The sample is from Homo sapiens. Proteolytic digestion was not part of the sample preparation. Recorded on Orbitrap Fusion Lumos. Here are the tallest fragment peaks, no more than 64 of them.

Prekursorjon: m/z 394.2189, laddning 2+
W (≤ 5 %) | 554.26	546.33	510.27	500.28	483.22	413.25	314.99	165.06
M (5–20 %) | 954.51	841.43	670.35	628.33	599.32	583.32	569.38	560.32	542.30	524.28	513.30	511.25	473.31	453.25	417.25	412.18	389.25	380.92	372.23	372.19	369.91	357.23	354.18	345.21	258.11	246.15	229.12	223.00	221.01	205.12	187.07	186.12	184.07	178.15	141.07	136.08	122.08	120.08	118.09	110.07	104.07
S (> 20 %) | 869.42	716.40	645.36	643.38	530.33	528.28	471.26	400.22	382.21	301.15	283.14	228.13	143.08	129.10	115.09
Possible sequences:
  AADGKVQV (confidence 99%)
Mods: none | Molecular formula: C33H58N10O12 | Monoisotopic mass: 786.4236 Da | Precursor mass error: -0.4 ppm | Observed mass: 786.423 Da | Residues whose order the peaks leave open: none
Fragment ions: 115.09: a2+, 118.09: y1+, 143.08: b2+, 228.13: y2-H2O+, 229.12: y2-NH3+, 246.15: y2+, 258.11: b3+, 301.15: DGK internal, 345.21: y3+, 372.19: ADGK internal, 400.22: DGKV internal, 413.25: GKVQ internal, 473.31: y4+, 513.30: y5-NH3+, 524.28: b6-H2O+, 530.33: y5+, 542.30: b6+, 628.33: y6-NH3+, 645.36: y6+, 670.35: b7+, 716.40: y7+